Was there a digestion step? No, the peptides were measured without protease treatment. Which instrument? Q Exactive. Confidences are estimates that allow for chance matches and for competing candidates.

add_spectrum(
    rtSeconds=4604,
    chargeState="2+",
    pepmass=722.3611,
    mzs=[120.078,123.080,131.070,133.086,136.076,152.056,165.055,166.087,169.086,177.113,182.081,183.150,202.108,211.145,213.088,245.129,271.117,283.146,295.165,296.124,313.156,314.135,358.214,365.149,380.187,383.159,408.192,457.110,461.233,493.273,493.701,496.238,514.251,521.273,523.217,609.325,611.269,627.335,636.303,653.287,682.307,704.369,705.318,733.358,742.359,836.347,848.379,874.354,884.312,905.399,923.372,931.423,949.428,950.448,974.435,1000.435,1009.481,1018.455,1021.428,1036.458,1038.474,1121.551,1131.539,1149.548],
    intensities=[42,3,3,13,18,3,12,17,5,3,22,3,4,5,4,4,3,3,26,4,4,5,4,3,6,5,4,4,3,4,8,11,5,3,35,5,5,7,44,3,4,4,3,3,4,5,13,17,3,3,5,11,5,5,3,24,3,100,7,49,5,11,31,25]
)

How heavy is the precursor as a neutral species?
The m/z less the proton mass (1.00728), all multiplied by 2, is 1442.708 Da.

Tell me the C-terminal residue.
Tyrosine, Y.

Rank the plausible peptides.
  LPFYDPDTSIIY: 0.99

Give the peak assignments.
182.081	y1
295.165	y2
211.145	b2
358.214	b3
521.273	b4
636.303	b5
733.358	b6
848.379	b7
949.428	b8
1036.458	b9
1149.548	b10
931.423	b8-H2O
1018.455	b9-H2O
1131.539	b10-H2O
183.150	a2
1121.551	a10
213.088	int(DP)
245.129	int(PF)
296.124	int(PDT-H2O)
314.135	int(PDT)
408.192	int(PFY)
514.251	int(PDTSI)
523.217	int(PFYD)
627.335	int(PDTSII)
120.078	Imm-F
136.076	Imm-Y

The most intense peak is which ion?
m/z: 1018.455 | Ion: b9-H2O | Description: the first 9 residues (LPFYDPDTS), charge 1+ after loss of water

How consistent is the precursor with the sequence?
The mass error is +7.4 ppm, as the calculated m/z is 722.3558.

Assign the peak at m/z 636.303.
For m/z 636.303, the assignment is b5: the first 5 residues (LPFYD), charge 1+.

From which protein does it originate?
Coronin-1C (CORO1C, Q9ULV4), residues 270 to 281.